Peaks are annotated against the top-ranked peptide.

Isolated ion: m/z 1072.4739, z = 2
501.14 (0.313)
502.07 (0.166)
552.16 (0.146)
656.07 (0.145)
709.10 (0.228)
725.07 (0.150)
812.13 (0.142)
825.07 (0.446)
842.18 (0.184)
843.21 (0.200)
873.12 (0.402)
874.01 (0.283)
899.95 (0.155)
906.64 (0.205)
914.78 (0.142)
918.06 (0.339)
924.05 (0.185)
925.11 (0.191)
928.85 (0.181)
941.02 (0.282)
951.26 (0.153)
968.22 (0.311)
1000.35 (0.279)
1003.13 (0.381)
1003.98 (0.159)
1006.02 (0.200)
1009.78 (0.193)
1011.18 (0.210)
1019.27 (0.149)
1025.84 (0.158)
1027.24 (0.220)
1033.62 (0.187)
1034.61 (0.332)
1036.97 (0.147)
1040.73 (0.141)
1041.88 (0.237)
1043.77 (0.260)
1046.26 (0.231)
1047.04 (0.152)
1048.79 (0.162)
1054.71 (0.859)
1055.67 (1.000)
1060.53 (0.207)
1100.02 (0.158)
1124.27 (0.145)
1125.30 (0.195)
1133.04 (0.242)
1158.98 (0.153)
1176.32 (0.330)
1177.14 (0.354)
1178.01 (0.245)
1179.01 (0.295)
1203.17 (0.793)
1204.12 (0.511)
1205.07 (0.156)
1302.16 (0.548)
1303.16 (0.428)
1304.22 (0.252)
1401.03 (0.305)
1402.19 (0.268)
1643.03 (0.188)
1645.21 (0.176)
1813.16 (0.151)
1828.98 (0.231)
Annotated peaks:
mz,ion
501.14,y4
725.07,b8-H2O
825.07,b9-NH3
842.18,b9
924.05,b10-NH3
941.02,b10
1003.13,y8
1003.98,y8+i
1124.27,b12-NH3
1203.17,y10
1204.12,y10+i
1302.16,y11
1303.16,y11+i
Peptide: EGQENGGAVVAEEEEDWPAK
Reliability: 0.90
Runners-up: none close
PTMs: none | Elemental formula: C90H134N24O37 | Precursor mass error: -0.4 ppm | Matched intensity: 27% | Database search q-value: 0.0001 | Precursor neutral mass: 2142.933 Da | Order not fixed by the main ion series: E1-V9, A11-E12, E13-D16, W17-K20

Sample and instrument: Protein cleavage by trypsin. Peptide fragmentation: CID. Expect fragment mass errors of up to 0.5 m/z.